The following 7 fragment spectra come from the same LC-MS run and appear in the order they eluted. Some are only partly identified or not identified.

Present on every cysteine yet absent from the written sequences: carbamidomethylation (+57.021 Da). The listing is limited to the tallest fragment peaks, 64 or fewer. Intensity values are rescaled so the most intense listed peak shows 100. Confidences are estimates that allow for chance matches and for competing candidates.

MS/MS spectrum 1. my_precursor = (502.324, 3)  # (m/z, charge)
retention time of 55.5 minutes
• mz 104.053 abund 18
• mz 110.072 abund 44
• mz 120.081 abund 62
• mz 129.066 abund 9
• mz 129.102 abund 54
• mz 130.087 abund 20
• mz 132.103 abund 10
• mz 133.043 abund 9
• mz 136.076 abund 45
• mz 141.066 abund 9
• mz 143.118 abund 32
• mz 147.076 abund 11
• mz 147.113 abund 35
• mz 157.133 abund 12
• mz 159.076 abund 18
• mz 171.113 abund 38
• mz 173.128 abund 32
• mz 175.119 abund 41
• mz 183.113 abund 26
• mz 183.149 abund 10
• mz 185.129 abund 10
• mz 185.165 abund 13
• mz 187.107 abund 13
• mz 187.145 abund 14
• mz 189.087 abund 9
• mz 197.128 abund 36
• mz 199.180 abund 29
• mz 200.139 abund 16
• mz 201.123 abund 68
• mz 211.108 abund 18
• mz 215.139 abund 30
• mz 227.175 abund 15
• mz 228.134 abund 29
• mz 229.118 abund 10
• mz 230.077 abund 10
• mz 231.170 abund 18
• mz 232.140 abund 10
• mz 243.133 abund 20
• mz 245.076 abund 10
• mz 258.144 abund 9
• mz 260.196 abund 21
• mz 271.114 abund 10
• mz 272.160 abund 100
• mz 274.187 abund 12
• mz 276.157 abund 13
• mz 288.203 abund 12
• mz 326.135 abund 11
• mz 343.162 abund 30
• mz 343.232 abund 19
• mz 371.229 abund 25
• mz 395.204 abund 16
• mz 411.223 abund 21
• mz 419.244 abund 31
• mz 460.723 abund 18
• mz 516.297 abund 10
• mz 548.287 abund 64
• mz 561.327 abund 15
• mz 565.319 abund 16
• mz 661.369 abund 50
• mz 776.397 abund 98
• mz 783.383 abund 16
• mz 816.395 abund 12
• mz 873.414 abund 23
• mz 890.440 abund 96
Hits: unknown

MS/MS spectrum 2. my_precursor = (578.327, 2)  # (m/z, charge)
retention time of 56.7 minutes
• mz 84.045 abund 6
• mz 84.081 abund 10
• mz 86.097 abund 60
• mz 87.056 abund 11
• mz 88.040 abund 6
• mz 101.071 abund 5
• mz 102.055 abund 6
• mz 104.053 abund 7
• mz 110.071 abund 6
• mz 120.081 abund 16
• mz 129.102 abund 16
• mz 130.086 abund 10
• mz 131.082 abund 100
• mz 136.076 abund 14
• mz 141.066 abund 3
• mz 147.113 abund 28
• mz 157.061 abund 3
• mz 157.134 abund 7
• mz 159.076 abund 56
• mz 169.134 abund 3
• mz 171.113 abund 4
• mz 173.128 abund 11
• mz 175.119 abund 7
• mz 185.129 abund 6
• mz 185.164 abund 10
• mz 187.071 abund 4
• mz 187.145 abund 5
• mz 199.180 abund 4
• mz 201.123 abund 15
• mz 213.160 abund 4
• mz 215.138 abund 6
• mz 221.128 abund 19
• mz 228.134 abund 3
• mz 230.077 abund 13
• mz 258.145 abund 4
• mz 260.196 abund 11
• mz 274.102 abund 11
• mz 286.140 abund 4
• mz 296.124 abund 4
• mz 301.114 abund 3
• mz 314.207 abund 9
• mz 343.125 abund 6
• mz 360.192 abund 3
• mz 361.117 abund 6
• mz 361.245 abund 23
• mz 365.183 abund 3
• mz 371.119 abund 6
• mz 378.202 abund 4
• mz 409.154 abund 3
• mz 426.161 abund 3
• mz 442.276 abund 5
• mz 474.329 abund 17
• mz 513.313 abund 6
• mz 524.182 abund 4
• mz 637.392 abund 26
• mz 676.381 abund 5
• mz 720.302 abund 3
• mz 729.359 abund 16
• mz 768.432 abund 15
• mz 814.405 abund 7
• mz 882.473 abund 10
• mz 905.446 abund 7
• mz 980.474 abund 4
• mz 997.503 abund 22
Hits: {"TVLIPPEVCK": 0.45}
Fragment assignments: 147.113 y(1), 729.359 y(6), 365.183 y(6) 2+, 201.123 b(2), 314.207 b(3), 129.102 y(1)-H2O, 130.086 y(1)-NH3, 173.128 a(2), 84.045 imm E-H2O, 84.081 imm K-NH3, 86.097 imm L/I, 102.055 imm E
Another precursor seems to contribute: SADNMYLTIK [z=2] - 159.076 b(2), 260.196 y(2), 274.102 b(3), 361.245 y(3), 474.329 y(4), 637.392 y(5), 768.432 y(6), 882.473 y(7), 997.503 y(8)

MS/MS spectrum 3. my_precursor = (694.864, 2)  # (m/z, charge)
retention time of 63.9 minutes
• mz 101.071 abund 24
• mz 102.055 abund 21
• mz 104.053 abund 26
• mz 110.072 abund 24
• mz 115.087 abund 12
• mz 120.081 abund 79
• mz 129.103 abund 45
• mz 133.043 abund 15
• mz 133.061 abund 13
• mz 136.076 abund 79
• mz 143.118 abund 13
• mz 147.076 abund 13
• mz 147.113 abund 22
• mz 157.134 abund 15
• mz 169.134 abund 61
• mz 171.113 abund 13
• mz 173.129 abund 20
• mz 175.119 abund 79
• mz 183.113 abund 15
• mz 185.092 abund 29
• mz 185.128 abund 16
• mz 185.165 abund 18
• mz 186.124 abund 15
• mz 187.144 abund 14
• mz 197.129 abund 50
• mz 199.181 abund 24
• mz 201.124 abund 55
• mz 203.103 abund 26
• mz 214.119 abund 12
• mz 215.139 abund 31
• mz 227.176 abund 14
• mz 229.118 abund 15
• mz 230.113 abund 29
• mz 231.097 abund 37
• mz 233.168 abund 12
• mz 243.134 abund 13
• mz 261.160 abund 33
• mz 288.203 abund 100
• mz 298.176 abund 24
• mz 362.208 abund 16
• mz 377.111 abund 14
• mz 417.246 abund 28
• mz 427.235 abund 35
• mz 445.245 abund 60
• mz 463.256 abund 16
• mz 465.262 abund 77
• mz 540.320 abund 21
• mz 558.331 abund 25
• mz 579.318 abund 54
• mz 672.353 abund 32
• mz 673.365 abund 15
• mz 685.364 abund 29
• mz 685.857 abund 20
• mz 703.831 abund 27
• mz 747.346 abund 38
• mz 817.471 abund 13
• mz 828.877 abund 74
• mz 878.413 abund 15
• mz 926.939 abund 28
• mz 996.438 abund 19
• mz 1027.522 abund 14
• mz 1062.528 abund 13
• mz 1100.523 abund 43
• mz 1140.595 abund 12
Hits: {"TELDNIREELR via the M+1 peak": 0.85}
Fragment assignments: 175.119 y(1), 288.203 y(2), 417.246 y(3), 465.262 y(7) 2+, 579.318 y(9) 2+, 231.097 b(2), 1100.523 b(9), 1027.522 y(8)-NH3, 1140.595 y(9)-NH3, 203.103 a(2), 685.364 p-H2O 2+, 102.055 imm E

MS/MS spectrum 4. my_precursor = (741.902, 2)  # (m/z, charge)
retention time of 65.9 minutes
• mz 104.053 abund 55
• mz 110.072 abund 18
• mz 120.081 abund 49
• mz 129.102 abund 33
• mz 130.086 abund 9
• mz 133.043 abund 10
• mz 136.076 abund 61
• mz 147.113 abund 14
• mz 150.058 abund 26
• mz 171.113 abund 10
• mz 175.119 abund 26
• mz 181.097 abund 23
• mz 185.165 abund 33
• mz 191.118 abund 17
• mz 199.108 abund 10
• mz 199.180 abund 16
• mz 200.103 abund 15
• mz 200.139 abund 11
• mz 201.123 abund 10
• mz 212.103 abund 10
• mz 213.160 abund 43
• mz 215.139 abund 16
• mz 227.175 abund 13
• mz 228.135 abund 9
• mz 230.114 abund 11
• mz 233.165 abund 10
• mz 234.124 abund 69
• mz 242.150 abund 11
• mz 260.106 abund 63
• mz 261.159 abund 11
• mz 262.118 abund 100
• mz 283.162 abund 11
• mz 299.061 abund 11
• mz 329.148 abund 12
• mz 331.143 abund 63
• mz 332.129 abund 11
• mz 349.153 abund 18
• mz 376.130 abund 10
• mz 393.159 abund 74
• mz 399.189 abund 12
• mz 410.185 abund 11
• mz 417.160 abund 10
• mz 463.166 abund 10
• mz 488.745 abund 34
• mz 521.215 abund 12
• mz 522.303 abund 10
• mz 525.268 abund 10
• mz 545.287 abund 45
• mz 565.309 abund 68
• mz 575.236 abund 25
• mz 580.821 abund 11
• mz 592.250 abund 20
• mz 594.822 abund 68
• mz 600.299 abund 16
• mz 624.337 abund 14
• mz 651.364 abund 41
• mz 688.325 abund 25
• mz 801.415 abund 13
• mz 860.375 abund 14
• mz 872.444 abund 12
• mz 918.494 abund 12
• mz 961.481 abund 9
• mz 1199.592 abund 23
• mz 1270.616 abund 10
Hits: unassigned

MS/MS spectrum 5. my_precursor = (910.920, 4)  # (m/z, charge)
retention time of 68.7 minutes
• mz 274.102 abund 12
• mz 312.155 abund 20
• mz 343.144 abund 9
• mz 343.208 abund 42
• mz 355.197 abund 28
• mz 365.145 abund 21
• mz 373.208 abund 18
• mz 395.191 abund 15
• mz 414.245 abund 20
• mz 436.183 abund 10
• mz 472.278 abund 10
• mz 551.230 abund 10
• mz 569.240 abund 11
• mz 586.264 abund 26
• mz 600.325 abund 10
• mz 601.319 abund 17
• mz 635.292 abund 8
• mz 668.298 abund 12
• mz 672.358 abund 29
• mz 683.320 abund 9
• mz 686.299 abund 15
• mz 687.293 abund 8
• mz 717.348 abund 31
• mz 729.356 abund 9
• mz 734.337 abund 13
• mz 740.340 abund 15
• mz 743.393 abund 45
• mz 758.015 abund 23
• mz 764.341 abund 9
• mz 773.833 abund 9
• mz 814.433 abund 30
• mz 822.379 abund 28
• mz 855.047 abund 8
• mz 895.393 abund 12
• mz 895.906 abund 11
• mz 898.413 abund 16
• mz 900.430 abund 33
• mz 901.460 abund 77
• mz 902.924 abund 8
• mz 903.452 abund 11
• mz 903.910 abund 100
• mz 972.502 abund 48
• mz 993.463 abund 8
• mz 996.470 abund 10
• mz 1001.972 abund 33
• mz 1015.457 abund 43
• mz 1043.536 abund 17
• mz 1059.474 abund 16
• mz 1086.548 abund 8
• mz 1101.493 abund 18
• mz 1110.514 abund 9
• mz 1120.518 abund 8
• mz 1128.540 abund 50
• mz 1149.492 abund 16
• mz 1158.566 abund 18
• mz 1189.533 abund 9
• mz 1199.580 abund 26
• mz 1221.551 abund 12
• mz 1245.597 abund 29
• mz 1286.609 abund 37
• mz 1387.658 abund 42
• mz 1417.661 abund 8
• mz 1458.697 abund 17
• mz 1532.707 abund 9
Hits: unassigned

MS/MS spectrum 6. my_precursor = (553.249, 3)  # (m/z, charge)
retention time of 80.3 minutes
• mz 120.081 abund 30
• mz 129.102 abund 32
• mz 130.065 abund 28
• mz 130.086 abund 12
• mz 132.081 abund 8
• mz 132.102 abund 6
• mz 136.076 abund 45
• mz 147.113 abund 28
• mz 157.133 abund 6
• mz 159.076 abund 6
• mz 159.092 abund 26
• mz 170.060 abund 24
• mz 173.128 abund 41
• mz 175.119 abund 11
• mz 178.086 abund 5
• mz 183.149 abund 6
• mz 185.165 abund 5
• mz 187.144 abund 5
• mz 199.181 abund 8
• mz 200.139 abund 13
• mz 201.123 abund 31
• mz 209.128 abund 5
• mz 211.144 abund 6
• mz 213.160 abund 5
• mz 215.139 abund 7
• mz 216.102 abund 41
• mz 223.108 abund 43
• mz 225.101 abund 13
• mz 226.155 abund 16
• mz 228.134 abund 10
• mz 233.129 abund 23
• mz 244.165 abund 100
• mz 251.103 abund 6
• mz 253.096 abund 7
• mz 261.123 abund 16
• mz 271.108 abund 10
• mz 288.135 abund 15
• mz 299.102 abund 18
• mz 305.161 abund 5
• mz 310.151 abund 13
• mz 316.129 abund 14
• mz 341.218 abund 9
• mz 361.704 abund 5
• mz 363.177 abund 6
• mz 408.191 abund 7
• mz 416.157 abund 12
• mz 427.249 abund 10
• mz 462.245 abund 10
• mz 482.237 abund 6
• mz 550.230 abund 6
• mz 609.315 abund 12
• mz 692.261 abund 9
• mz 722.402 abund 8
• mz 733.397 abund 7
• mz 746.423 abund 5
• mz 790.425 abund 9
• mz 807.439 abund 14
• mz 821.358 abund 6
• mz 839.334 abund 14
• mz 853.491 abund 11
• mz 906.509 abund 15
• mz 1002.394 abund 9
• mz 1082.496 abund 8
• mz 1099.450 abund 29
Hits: {"WEPYFFEHYDPK": 0.80}
Fragment assignments: 147.113 y(1), 244.165 y(2), 1082.496 y(8), 316.129 b(2), 129.102 y(1)-H2O, 130.086 y(1)-NH3, 226.155 y(2)-H2O, 288.135 a(2), 408.191 internal PYF, 416.157 internal HYD, 821.358 internal PYFFEH, 120.081 imm F, 136.076 imm Y, 159.092 imm W

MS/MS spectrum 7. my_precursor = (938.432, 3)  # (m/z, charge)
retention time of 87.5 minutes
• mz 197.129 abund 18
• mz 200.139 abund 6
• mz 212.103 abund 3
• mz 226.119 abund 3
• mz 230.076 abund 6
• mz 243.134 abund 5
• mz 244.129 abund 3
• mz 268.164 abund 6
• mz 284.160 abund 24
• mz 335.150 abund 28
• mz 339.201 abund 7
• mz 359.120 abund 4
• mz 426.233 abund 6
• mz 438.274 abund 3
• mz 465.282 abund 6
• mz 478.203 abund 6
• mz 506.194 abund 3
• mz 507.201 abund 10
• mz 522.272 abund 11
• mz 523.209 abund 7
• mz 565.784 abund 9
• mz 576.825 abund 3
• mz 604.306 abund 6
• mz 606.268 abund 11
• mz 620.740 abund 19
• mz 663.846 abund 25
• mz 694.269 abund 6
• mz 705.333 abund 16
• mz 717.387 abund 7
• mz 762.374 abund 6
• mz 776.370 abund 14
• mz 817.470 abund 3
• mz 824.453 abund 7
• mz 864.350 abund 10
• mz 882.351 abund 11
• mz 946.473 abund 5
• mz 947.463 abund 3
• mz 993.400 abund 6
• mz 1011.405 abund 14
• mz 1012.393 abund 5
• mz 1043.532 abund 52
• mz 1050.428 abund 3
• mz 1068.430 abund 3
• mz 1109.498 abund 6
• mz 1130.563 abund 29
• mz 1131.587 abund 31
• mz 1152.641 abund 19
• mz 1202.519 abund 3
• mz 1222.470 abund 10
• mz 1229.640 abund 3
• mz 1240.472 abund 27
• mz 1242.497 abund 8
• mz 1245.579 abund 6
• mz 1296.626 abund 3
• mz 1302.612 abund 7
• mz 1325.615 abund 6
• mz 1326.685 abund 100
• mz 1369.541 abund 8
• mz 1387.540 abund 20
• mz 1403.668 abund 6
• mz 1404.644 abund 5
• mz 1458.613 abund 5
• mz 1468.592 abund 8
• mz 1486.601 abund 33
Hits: unknown

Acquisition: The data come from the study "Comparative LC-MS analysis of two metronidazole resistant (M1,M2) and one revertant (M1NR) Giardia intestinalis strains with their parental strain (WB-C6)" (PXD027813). Taxonomy: Giardia lamblia ATCC 50803. Trophozoites grown to 80% confluence in TYI-S-33, PBS-washed pellets lysed in octyl glucopyranoside/6 M urea, reduced, alkylated, on-filter trypsin digest; label-free 150 min C18 reversed-phase gradient on Q Exactive Plus Orbitrap. Digestion enzyme: trypsin. These are HCD spectra acquired on Q Exactive Plus.